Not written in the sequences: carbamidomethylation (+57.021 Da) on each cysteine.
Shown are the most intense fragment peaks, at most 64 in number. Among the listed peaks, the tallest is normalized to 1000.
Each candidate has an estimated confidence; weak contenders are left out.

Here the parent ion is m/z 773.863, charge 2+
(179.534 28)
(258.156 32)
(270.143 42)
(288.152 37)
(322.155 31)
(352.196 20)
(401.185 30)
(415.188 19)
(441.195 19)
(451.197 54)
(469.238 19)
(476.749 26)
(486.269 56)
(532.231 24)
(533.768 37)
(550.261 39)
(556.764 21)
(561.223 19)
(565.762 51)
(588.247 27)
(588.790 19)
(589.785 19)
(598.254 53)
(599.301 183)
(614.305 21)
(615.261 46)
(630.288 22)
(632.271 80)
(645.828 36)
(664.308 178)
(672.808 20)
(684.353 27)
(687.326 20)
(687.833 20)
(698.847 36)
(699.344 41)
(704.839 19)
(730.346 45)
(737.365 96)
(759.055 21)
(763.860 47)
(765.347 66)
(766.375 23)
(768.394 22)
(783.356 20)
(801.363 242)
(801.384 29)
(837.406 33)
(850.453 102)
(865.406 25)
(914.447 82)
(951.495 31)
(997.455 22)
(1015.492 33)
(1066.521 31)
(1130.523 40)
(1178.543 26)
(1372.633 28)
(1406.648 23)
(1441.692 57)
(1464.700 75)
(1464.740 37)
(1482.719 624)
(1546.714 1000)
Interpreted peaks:
y2 +M[+15.9949]R	322.155
y3 +E	451.197
y4 +V	550.261
y5 +N	664.308
y6 +H	801.363
y6++	401.185
y7 +L	914.447
y8 +T	1015.492
y9 +D	1130.523
y9++	565.762
y10++ +E	630.288
y11 +L	1372.633
y12++ +S	730.346
b3 +SSL	288.152
b5 +ED	532.231
b9	997.455
y2-CH4SO	258.156
y6-CH4SO	737.365
y6-H2O	783.356
y7-CH4SO	850.453
y8-CH4SO	951.495
y9-CH4SO	1066.521
y9-CH4SO++	533.768
y9-H2O++	556.764
y12-H2O	1441.692
b3-H2O	270.143
b6-H2O	615.261
b8-H2O	865.406
prec-NH3++	765.347
prec	1546.714
internal TLH	352.196
Proposed sequence: SSLEDTLHNVEM[+15.9949]R
Reliability: confident
PTMs: oxidation on M12; Intensity explained: 59%

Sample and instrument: The protease used was trypsin. Acquisition instrument: timsTOF Pro.